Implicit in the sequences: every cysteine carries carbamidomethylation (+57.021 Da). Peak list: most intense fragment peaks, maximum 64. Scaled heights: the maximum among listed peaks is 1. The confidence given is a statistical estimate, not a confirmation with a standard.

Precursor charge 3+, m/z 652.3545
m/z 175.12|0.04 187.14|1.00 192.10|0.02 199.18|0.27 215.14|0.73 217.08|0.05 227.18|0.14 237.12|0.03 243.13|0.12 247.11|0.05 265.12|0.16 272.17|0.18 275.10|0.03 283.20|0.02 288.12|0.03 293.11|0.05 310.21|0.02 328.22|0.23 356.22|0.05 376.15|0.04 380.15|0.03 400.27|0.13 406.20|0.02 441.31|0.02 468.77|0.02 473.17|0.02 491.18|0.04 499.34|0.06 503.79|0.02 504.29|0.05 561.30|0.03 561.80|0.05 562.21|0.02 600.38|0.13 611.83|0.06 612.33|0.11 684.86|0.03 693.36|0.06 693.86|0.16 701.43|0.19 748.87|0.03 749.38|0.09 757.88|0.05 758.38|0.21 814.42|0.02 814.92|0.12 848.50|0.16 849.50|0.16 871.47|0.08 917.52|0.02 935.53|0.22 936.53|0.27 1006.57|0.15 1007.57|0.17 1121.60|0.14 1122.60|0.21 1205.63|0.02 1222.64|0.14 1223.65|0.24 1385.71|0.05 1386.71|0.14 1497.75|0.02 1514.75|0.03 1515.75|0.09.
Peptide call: TLLIEYTDASFTTVKPR [99%]
Modifications: none
Molecular formula: C89H143N21O28
Precursor mass error: +0.3 ppm
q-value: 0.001
Protein match: Ferroxidase-like protein (FOX1, Q8LL91)
Protein positions: 486-502
Observed mass: 1954.042 Da
Fragment ions:
mz,ion
175.12,y1
272.17,y2
400.27,y3
499.34,y4
600.38,y5
701.43,y6
848.50,y7
935.53,y8
1006.57,y9
503.79,y9^2+
1121.60,y10
561.30,y10^2+
1222.64,y11
611.83,y11^2+
1385.71,y12
693.36,y12^2+
1514.75,y13
757.88,y13^2+
814.42,y14^2+
215.14,b2
328.22,b3
441.31,b4
917.52,y8-H2O
748.87,y13-H2O^2+
310.21,b3-H2O
187.14,a2
199.18,internal LL-CO
217.08,internal TD
227.18,internal LL
237.12,internal YT-CO
243.13,internal IE
247.11,internal YT-H2O
265.12,internal YT
275.10,internal EY-H2O
288.12,internal TDA
293.11,internal EY
356.22,internal LIE
380.15,internal YTD
406.20,internal IEY
849.50,y7 isotope
1007.57,y9 isotope

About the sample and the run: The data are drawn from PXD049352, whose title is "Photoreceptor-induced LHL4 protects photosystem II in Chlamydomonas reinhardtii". In terms of species, the sample is from Chlamydomonas reinhardtii. The peptides result from digestion with trypsin. These spectra were measured on Orbitrap Exploris 480.